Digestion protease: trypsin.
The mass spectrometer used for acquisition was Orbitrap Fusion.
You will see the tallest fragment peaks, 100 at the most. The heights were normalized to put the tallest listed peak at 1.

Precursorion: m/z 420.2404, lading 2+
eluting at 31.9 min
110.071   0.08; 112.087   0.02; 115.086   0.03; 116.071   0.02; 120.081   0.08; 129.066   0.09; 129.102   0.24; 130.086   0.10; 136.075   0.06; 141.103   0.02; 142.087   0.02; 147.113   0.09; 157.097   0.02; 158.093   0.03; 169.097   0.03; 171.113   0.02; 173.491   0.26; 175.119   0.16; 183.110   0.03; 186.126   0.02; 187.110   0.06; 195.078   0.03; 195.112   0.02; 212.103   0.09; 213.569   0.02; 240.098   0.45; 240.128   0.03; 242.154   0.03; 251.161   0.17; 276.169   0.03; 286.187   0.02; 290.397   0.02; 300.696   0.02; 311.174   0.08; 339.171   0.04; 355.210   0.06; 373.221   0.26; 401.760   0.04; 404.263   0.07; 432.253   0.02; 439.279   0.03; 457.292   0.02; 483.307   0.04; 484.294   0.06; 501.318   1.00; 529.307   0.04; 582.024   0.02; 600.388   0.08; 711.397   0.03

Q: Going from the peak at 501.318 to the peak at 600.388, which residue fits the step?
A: The two peaks differ by 99.070; this matches valine (V), residue mass 99.068.

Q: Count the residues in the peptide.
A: 7 residues.

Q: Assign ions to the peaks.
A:
147.11: y1
404.26: y3
501.32: y4
251.16: y4++
600.39: y5
300.70: y5++
240.10: b2
339.17: b3
129.10: y1-H2O
130.09: y1-NH3
286.19: y2-NH3
483.31: y4-H2O
484.29: y4-NH3
242.15: y4-H2O++
212.10: a2
311.17: a3
355.21: int PTR
112.09: R-NH3 immonium

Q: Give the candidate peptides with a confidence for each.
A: (-17.03)-QQVPTRK
Confidence: highly likely

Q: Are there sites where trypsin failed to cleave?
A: 1: after R6.